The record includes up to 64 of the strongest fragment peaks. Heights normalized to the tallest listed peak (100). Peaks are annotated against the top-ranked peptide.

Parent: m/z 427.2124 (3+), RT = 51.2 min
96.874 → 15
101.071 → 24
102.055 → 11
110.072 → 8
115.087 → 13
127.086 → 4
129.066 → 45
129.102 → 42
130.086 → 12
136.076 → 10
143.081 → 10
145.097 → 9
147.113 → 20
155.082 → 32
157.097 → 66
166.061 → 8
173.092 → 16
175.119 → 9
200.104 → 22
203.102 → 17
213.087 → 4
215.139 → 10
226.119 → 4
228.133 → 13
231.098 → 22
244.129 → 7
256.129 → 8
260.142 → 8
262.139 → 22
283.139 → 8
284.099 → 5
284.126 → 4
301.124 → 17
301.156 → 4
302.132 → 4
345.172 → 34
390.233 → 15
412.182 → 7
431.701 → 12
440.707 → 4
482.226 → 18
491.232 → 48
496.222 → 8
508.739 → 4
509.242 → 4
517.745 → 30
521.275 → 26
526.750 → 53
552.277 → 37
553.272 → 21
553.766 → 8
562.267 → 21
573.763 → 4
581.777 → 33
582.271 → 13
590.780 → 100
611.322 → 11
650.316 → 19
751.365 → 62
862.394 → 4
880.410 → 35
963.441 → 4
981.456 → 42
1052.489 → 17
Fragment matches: 147.113 [y_1] | 262.139 [y_2] | 390.233 [y_3] | 521.275 [y_4] | 650.316 [y_5] | 751.365 [y_6] | 880.410 [y_7] | 440.707 [y_7^2] | 981.456 [y_8] | 491.232 [y_8^2] | 1052.489 [y_9] | 526.750 [y_9^2] | 562.267 [y_10^2] | 590.780 [y_11^2] | 157.097 [b_2] | 228.133 [b_3] | 130.086 [y_1-NH3] | 244.129 [y_2-H2O] | 862.394 [y_7-H2O] | 431.701 [y_7-H2O^2] | 963.441 [y_8-H2O] | 482.226 [y_8-H2O^2] | 517.745 [y_9-H2O^2] | 581.777 [y_11-H2O^2] | 582.271 [y_11-NH3^2] | 129.102 [a_2] | 101.071 [GA-CO internal] | 115.087 [AA-CO internal] | 129.066 [GA internal] | 143.081 [AA internal] | 145.097 [AT-CO internal] | 155.082 [AT-H2O internal] | 173.092 [AT internal] | 200.104 [GAA internal] | 203.102 [TE-CO internal] | 213.087 [TE-H2O internal] | 231.098 [TE internal] | 260.142 [MK internal] | 284.126 [ATE-H2O internal] | 302.132 [ATE internal] | 102.055 [E immonium]
Call: VGAATETEMKDK
Confidence: 99%
Competing matches: none in contention
Bond coverage: 11 of 11
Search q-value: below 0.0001
Measured neutral mass: 1278.615 Da

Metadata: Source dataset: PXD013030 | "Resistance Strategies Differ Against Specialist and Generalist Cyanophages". Recorded for this sample: organism: Synechococcus; treatment: cyanophage infection. For digestion, trypsin was used. The mass spectrometer used was Q Exactive, with HCD as the fragmentation method.